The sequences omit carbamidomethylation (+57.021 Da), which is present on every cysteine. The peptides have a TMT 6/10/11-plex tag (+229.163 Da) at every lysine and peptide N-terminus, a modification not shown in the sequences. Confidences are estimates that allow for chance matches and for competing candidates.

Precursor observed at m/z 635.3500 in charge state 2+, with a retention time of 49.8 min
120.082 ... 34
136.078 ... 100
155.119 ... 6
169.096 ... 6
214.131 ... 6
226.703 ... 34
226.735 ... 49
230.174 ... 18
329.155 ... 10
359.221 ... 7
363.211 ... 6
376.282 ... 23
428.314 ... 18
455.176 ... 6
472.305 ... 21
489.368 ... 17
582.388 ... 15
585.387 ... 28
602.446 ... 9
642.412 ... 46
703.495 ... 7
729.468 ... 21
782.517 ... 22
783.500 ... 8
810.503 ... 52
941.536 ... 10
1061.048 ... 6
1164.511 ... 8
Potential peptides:
1) ELIGPAMYF, 0.99
Modified residues: only the fixed ones
Elemental formula: C58[13C]4H93N10[15N]O15S
Theoretical neutral mass: 1268.6678 Da
Error: +13.9 ppm
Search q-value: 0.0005
Precursor neutral mass: 1268.685 Da
Termini: one end was not made by the enzyme
Order not shown by the fragments: P5-A6, Y8-F9
Labelled peaks:
m/z 120.08: Imm-F
m/z 136.08: Imm-Y
m/z 169.10: int PA
m/z 230.17: tag ion
m/z 329.16: y2
m/z 359.22: b1
m/z 472.31: b2
m/z 585.39: b3
m/z 642.41: b4
m/z 782.52: a6
m/z 810.50: b6
m/z 941.54: b7

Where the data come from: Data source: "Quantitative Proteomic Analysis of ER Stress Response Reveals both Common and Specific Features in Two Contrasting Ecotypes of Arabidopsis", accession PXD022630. Organism of origin: Arabidopsis thaliana. Conditions of this sample: material: whole seedlings. Peptides were produced with trypsin as the protease. Instrument: Q Exactive (fragmentation by HCD).